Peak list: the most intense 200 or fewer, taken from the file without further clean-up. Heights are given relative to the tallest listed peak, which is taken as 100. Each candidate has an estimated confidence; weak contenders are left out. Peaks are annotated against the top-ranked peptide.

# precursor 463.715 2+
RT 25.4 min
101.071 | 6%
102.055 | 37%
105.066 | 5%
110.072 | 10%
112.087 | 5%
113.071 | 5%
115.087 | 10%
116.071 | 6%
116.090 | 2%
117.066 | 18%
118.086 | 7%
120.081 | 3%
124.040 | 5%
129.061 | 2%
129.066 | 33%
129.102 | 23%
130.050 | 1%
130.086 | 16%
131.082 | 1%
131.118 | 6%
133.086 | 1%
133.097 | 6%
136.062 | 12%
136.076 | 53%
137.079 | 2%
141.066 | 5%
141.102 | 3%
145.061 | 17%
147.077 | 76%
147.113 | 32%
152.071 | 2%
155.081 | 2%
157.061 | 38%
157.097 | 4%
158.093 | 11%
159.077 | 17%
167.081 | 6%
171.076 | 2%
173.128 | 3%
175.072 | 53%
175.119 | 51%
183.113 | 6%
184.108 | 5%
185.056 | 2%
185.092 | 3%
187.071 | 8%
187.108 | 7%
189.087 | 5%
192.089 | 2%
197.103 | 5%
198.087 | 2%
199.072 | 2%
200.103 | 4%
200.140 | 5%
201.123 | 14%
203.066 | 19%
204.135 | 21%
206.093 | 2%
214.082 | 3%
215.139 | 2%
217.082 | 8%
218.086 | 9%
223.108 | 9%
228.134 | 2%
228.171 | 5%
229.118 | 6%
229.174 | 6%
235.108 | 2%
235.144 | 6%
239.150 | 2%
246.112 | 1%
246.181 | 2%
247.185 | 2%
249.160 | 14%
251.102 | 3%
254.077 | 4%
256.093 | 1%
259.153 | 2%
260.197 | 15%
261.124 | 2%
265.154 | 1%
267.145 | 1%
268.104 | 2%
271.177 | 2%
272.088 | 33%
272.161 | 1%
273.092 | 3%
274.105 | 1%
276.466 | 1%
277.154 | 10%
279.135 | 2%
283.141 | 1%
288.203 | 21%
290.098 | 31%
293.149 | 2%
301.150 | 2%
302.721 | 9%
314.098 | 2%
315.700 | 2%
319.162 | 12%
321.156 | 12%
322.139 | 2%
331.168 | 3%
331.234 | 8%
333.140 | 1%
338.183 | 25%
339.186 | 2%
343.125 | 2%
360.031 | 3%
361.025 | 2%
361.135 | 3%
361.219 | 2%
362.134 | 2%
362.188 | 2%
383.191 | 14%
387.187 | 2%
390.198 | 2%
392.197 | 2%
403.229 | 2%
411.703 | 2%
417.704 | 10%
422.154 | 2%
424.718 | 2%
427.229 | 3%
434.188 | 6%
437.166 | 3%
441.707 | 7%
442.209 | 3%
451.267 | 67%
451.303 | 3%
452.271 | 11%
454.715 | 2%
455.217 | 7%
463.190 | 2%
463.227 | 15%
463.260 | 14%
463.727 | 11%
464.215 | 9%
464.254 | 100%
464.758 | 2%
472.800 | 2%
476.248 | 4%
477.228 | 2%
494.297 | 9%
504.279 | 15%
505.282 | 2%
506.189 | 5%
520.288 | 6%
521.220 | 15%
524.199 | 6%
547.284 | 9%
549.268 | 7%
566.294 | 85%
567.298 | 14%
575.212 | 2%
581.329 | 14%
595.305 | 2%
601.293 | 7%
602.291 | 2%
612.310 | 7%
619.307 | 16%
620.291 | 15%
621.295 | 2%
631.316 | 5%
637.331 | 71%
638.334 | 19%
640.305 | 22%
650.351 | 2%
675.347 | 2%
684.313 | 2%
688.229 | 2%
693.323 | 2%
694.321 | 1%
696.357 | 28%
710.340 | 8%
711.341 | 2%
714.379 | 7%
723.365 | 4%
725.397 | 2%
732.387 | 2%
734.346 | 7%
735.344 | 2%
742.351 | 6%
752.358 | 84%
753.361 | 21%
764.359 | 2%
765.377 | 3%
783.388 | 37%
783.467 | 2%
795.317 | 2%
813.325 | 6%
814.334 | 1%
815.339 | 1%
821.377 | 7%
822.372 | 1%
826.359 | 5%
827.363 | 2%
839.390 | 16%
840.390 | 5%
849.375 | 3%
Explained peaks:
175.119,y1+
338.183,y2+
451.267,y3+
566.294,y4+
637.331,y5+
752.358,y6+
839.390,y7+
175.072,b2+
290.098,b3+
361.135,b4+
158.093,y1-NH3+
321.156,y2-NH3+
549.268,y4-NH3+
734.346,y6-H2O+
821.377,y7-H2O+
157.061,b2-H2O+
272.088,b3-H2O+
343.125,b4-H2O+
147.077,a2+
333.140,a4+
159.077,int(DA-CO)
185.056,int(SD-H2O)
187.071,int(DA)
201.123,int(N(deam)L-CO)
203.066,int(SD)
229.118,int(N(deam)L)
249.160,int(LY-CO)
256.093,int(SDA-H2O)
274.105,int(SDA)
277.154,int(LY)
112.087,immonium R-NH3
136.076,immonium Y
137.079,immonium Y M+1
273.092,b3-H2O+ M+1
339.186,y2+ M+1
452.271,y3+ M+1
567.298,y4+ M+1
638.334,y5+ M+1
735.344,y6-H2O+ M+1
753.361,y6+ M+1
840.390,y7+ M+1
Best candidate: SSDAN(deam)LYR, probability 0.99
Mods: deamidation on N5 | Formula: C38H59N11O16 | Calculated mass: 925.4141 Da | Backbone bonds with an ion: 7 of 7 | Taxon: Homo sapiens | Observed mass: 925.415 Da | Order taken from the database: none

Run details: This one is from Homo sapiens. The enzyme used for digestion was trypsin. The experiment used HCD for fragmentation.